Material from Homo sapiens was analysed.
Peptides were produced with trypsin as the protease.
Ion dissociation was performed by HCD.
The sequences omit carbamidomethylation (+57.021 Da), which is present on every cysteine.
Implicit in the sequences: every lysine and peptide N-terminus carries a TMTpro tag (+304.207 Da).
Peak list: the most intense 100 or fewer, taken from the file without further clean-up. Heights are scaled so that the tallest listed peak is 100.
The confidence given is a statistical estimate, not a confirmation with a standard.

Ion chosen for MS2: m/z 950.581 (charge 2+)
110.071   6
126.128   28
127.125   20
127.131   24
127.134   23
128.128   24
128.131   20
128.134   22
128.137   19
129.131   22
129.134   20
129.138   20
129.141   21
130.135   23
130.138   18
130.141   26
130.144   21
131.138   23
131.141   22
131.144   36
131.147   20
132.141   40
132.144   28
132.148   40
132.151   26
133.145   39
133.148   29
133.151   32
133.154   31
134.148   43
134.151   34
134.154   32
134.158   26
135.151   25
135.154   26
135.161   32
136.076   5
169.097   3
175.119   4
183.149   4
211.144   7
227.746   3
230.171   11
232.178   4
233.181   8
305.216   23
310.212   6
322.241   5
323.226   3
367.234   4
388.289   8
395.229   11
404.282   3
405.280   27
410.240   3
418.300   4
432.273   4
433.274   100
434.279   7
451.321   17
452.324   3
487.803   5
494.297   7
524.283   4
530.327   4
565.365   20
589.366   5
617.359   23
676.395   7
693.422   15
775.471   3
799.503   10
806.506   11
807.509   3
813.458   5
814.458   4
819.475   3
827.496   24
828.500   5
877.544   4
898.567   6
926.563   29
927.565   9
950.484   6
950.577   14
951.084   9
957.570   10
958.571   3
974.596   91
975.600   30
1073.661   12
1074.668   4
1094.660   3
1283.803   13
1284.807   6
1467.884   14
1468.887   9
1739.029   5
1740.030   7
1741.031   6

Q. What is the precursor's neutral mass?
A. Using (m/z − 1.00728) × 2, the mass is 1899.147 Da.

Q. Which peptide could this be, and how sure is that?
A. QPSPIVPALQNK (99%)

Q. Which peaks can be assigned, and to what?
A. 126.128 = tag reporter | 127.125 = tag reporter | 127.131 = tag reporter | 127.134 = tag reporter | 128.128 = tag reporter | 128.131 = tag reporter | 128.134 = tag reporter | 128.137 = tag reporter | 129.131 = tag reporter | 129.134 = tag reporter | 129.138 = tag reporter | 129.141 = tag reporter | 130.135 = tag reporter | 130.138 = tag reporter | 130.141 = tag reporter | 130.144 = tag reporter | 131.138 = tag reporter | 131.141 = tag reporter | 131.144 = tag reporter | 131.147 = tag reporter | 132.141 = tag reporter | 132.144 = tag reporter | 132.148 = tag reporter | 132.151 = tag reporter | 133.145 = tag reporter | 133.148 = tag reporter | 133.151 = tag reporter | 133.154 = tag reporter | 134.148 = tag reporter | 134.151 = tag reporter | 134.154 = tag reporter | 134.158 = tag reporter | 135.151 = tag reporter | 135.154 = tag reporter | 135.161 = tag reporter | 169.097 = int(PA) | 183.149 = int(PI-CO) | 211.144 = int(PI) | 305.216 = intact tag | 310.212 = int(PIV) | 395.229 = int(PSPI) | 405.280 = a1 | 410.240 = int(PALQ) | 433.274 = b1 | 434.279 = b1 iso1 | 451.321 = y1 | 452.324 = y1 iso1 | 487.803 = y6++ | 494.297 = int(PSPIV) | 524.283 = int(PALQN) | 530.327 = b2 | 565.365 = y2 | 589.366 = a3 | 617.359 = b3 | 676.395 = y3-NH3 | 693.422 = y3 | 799.503 = a5 | 806.506 = y4 | 807.509 = y4 iso1 | 827.496 = b5 | 828.500 = b5 iso1 | 877.544 = y5 | 898.567 = a6 | 926.563 = b6 | 927.565 = b6 iso1 | 950.577 = p++ | 951.084 = p++ iso1 | 957.570 = y6-NH3 | 958.571 = y6-NH3 iso1 | 974.596 = y6 | 975.600 = y6 iso1 | 1073.661 = y7 | 1074.668 = y7 iso1 | 1094.660 = b8 | 1283.803 = y9 | 1284.807 = y9 iso1 | 1467.884 = y11 | 1468.887 = y11 iso1

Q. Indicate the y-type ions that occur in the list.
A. y1, y2, y3, y4, y5, y6, y7, y9 and y11.